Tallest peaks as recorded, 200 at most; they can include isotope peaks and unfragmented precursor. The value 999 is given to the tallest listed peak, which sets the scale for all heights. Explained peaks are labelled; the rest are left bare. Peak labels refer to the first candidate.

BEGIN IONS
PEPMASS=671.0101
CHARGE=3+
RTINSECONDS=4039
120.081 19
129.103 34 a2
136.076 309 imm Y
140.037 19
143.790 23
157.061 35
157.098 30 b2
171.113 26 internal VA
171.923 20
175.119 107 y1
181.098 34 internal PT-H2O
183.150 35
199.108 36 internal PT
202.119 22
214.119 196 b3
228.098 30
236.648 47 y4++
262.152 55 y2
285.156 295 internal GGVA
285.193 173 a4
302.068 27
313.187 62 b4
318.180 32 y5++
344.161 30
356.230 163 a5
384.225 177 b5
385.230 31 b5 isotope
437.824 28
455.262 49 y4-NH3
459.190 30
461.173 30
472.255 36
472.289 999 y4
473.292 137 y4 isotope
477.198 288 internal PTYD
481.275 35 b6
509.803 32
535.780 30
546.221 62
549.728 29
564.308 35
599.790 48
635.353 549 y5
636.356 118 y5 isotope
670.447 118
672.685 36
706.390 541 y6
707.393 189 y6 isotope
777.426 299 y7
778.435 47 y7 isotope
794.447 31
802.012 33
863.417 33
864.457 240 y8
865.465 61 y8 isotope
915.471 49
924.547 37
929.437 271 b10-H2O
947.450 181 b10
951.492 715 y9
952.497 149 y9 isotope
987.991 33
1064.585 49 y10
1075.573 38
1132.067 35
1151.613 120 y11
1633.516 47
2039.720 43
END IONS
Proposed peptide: VGGVAPTYDSISSAAYPISR (prob. 99%)
Chemical formula: C89H139N23O30; Monoisotopic mass: 2010.0058 Da; Explained intensity: 86%; Cleavages seen: 15 of 19; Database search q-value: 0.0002; Precursor neutral mass: 2010.008 Da; Residues the ladder does not order: V1-G2, T7-D9, P17-I18

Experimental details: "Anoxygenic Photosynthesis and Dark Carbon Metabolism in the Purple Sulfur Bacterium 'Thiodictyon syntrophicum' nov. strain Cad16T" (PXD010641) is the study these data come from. Sample origin: Candidatus Thiodictyon syntrophicum str. Cad16. Recorded for this sample: strain: Cad16T; genome: GCA_002813775.1; material: cells from in situ dialysis bag culture; medium: autotrophic Pfennig's medium II; setting: Lake Cadagno chemocline, in situ. Enzyme: trypsin. The spectra come from Q Exactive, and fragmentation was by HCD.